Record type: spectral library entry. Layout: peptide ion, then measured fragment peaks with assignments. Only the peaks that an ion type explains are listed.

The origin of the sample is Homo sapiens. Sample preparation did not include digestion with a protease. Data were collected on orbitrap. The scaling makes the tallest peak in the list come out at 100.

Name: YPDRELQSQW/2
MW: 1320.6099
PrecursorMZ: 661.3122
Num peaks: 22
136.076 100 Y immonium
159.092 34 W immonium
205.098 26 y1
216.099 23 internal-QS
315.146 20 y2-18
316.130 29 y2-17
403.162 8 y3-17
532.253 8 b4
611.316 13 internal-PDREL
739.376 47 internal-PDRELQ
746.385 46 a6
774.380 36 b6
874.444 37 a7
902.440 65 b7
961.476 34 a8
971.462 41 b8-18
989.472 28 b8
1061.505 12 y8
1089.536 54 a9
1117.531 31 b9
1141.532 12 y9-17
1158.558 23 y9
Confidence in the match: firm, 99%

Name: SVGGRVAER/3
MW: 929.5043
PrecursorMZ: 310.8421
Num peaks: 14
159.113 56 a2
175.119 16 y1
187.108 3 b2
271.152 4 internal-GGR
304.162 2 y2
370.220 2 internal-VGGR
375.199 13 y3
474.268 17 y4
613.343 10 y5-17
630.369 1 y5
670.367 2 y6-17
727.387 9 y7-17
744.412 100 y7
843.481 10 y8
Confidence in the match: firm, 99%

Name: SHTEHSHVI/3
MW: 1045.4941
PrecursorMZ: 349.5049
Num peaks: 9
86.097 100 L/I immonium
110.072 48 H immonium
132.102 32 y1
225.098 24 b2
592.246 13 b5
679.279 10 b6
788.343 45 a7
798.329 29 b7-18
816.341 32 b7
Confidence in the match: firm, 99%